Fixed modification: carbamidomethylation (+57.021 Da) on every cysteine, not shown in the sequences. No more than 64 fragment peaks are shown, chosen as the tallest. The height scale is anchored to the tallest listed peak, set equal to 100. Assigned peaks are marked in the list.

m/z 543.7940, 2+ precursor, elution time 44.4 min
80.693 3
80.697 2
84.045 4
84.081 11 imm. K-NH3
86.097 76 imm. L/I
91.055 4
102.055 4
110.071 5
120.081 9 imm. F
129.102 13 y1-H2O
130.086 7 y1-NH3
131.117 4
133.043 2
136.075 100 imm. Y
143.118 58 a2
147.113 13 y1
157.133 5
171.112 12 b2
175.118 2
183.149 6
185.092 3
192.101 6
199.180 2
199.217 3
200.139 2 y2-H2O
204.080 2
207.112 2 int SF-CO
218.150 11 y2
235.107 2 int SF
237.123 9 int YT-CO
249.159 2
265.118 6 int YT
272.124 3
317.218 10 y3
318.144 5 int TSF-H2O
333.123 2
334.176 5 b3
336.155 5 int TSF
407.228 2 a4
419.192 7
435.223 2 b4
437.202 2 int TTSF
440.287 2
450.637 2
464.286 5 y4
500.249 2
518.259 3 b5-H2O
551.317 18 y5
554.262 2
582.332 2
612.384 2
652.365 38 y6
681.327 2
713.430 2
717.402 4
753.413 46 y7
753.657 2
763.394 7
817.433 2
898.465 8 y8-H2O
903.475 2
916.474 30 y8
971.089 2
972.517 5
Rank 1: GLYTTSFVAK, secure, 99%
Modified residues: none | Chemical formula: C51H79N11O15 | Calculated monoisotopic mass: 1085.5757 Da | Precursor mass error: -2.1 ppm | Bonds covered: 8 of 9 | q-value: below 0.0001 | Source protein: Dolichyl-diphosphooligosaccharide--protein glycosyltransferase subunit 2 (G4LWX4) | Residues: 211-220 | Protein's organism: Schistosoma mansoni | Neutral mass: 1085.573 Da | Stretches of unproven order: G1-L2

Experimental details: This sample is of Schistosoma mansoni origin. Experimental condition: material: esophageal fragment of adult worm; time: adult, 45 days after mouse infection. Peptides were generated by digestion with trypsin. Instrument = Q Exactive HF.